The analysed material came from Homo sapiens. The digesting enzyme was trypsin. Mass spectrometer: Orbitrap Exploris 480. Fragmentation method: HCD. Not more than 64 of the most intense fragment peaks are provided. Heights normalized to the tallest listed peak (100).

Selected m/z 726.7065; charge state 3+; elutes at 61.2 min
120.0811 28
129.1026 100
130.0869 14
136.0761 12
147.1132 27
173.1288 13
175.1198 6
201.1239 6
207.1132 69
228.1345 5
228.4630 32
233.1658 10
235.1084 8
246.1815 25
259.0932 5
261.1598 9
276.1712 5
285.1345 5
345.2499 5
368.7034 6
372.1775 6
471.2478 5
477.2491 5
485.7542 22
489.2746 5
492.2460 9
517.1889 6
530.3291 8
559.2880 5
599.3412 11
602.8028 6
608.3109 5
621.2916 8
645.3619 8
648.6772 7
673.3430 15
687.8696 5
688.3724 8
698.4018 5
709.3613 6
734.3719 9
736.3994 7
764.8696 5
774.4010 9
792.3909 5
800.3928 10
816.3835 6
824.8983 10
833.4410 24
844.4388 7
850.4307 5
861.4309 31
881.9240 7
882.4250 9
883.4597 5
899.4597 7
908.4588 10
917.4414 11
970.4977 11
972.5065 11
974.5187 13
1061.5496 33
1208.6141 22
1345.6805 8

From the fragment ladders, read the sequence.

The neutral mass is 2177.098 Da for the 3+ precursor at m/z 726.7065.

y series, read from the C-terminus, starting from water plus a proton (19.018):
y1 147.1132: +128.0954 = K
y2 246.1815: +99.0683 = V
y3 345.2499: +99.0684 = V
y5 530.3291: +185.0792 = a gap that could be A + N, or G + Q
y6 645.3619: +115.0328 = D
y7 774.4010: +129.0391 = E
y8 861.4309: +87.0299 = S
y9 974.5187: +113.0878 = L/I
y10 1061.5496: +87.0309 = S
y11 1208.6141: +147.0645 = F
y12 1345.6805: +137.0664 = H
Delta (MH+ - last y): 832.42 = an open gap

b ladder, read from the N-terminal end, beginning with a proton (1.007):
b2 235.1084: +234.1011 = a gap that could be A + Y, or F + S, or H + P
b4 492.2460: +257.1376 = a gap that could be E + K, or R + T
b5 621.2916: +129.0456 = E
b6 734.3719: +113.0803 = L/I
b7 833.4410: +99.0691 = V
b8 970.4977: +137.0567 = H

Partial sequence: <234.1011><257.1376>ELVHFSLSED<185.0792>VVK. Any L could be I.

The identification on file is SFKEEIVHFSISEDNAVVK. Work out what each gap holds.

- SF: calculated 234.100, observed 234.1011
- KE: calculated 257.138, observed 257.1376
- NA: calculated 185.080, observed 185.0792
The whole peptide comes to 2177.100 Da, against 2177.098 measured.

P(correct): 99%
Marked peaks:
  120.0811 immonium F
  129.1026 y1-H2O
  130.0869 y1-NH3
  147.1132 y1
  173.1288 y3 2+
  201.1239 internal SI
  207.1132 a2
  235.1084 b2
  246.1815 y2
  259.0932 internal EE
  276.1712 internal FK
  285.1345 internal HF
  345.2499 y3
  372.1775 internal EEI
  471.2478 internal EEIV
  485.7542 b8 2+
  492.2460 b4
  530.3291 y5
  559.2880 b9 2+
  602.8028 b10 2+
  621.2916 b5
  645.3619 y6
  648.6772 y17 3+
  673.3430 y12 2+
  734.3719 b6
  774.4010 y7
  816.3835 b14-NH3 2+
  824.8983 b14 2+
  833.4410 b7
  861.4309 y8
  881.9240 b15 2+
  882.4250 b15 2+ isotope
  899.4597 y16-H2O 2+
  908.4588 y16 2+
  917.4414 b16 2+
  970.4977 b8
  972.5065 y17 2+
  974.5187 y9
  1061.5496 y10
  1208.6141 y11
  1345.6805 y12